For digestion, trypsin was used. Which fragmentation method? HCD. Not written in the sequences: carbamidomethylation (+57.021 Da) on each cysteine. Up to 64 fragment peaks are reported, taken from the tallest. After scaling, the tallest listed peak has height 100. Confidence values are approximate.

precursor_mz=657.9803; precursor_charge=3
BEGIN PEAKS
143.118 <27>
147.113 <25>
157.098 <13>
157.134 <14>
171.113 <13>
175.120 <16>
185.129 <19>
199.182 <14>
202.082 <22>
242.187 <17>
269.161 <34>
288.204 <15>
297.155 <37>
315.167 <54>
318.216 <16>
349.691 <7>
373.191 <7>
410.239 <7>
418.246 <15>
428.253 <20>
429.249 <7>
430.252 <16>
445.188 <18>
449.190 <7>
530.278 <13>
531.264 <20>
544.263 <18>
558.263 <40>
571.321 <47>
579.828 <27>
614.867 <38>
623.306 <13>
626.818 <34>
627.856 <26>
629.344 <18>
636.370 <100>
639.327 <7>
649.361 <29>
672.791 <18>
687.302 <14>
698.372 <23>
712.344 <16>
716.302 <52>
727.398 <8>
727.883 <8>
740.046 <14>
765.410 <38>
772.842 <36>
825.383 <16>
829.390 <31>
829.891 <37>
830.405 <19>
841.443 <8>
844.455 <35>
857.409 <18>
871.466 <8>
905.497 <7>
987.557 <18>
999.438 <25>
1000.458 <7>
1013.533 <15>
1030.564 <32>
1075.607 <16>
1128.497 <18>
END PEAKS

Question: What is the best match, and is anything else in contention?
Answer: [Carbamyl]-GTILISSEEGETEANNHK
Probability correct: 0.99
Close rivals: none in contention

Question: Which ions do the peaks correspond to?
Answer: y1 (147.113), b2 (202.082), b3-H2O (297.155), b3 (315.167), b4-H2O (410.239), b4 (428.253), y12++ (672.791), y6 (712.344), y13++ (716.302), y14++ (772.842), y15++ (829.390), y15++ iso1 (829.891), b8 (844.455), y9 (999.438), y10 (1128.497)